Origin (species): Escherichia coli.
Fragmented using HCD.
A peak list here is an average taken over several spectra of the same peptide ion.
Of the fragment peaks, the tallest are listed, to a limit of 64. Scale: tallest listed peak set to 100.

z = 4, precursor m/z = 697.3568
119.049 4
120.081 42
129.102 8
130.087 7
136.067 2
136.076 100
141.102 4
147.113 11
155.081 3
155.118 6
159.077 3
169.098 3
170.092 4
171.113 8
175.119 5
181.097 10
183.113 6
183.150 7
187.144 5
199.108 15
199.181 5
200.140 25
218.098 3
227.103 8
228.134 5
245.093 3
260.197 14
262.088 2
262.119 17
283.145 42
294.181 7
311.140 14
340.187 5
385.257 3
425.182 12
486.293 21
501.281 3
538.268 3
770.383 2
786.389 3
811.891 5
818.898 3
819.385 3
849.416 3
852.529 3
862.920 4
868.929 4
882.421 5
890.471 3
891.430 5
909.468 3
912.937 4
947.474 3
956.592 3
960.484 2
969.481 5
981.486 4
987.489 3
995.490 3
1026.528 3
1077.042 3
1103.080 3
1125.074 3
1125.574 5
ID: YFNLPTILTTSFETGPNGPLVPELK with a potassium ion in place of a proton (+37.956 Da); the site is not settled [90%]
Peak identities:
y1: 147.113
y2: 260.197
y4: 486.293
y8: 852.529
y15^2+: 811.891
y17^2+: 912.937
y18^2+: 969.481
y21^2+: 1125.074
b2: 311.140
b3: 425.182
b4: 538.268
y1-18: 129.102
y1-17: 130.087
y18-18^2+: 960.484
a2: 283.145
internal GP: 155.081
internal TG: 159.077
internal PT-28: 171.113
internal PT-18: 181.097
internal PT: 199.108
internal NL-28: 200.140
internal PE: 227.103
internal NL: 228.134
internal FN: 262.119
internal PEL: 340.187
immonium F: 120.081
immonium Y: 136.076
y21^2+ M+1: 1125.574